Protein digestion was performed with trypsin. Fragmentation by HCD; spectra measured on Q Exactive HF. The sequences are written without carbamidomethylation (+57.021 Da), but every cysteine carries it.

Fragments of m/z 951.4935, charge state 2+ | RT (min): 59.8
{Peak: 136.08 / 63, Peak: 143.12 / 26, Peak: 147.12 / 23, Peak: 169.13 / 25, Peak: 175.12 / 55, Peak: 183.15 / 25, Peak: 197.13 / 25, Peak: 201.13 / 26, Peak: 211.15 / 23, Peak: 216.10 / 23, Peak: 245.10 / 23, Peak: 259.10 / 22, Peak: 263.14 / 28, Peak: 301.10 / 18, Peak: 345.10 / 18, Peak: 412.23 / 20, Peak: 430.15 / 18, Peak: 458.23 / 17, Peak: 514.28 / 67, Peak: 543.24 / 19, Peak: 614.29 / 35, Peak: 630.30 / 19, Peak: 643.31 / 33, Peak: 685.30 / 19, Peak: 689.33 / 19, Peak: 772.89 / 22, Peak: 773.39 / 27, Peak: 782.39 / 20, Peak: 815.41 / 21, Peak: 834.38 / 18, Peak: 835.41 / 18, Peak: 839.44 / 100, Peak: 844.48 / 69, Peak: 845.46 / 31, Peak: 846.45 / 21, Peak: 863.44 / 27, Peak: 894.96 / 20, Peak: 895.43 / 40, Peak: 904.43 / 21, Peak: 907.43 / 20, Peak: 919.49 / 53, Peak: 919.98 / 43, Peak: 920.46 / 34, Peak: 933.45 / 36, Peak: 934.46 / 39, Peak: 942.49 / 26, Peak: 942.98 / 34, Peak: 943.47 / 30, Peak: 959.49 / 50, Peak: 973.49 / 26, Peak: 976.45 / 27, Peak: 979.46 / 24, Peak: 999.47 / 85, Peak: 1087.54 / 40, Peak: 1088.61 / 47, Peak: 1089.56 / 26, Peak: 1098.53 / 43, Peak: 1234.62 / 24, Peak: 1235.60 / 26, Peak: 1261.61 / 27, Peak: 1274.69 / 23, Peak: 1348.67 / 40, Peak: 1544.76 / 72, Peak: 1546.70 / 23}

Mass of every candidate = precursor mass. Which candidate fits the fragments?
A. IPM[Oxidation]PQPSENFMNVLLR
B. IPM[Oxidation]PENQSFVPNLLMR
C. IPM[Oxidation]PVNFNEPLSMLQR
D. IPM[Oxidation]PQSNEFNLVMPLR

Candidate C. Matched ions (b and y): 5 for A, 5 for B, 11 for C and 5 for D.

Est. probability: 99%
Assignments:
| m/z | ion |
|---|---|
| 1544.76 | y13 |
| 844.48 | y7 |
| 175.12 | y1 |
| 919.49 | precursor-CH4SO++ |
| 1348.67 | y11 |
| 1087.54 | y9 |
| 942.98 | precursor-NH3++ |
| 773.39 | y13++ 13C |
| 942.49 | precursor-H2O++ |
| 973.49 | y8 |
| 183.15 | a2 |
| 1234.62 | y10 |
| 211.15 | b2 |
| 772.89 | y13++ |
| 815.41 | b7 |
| 894.96 | y15++ |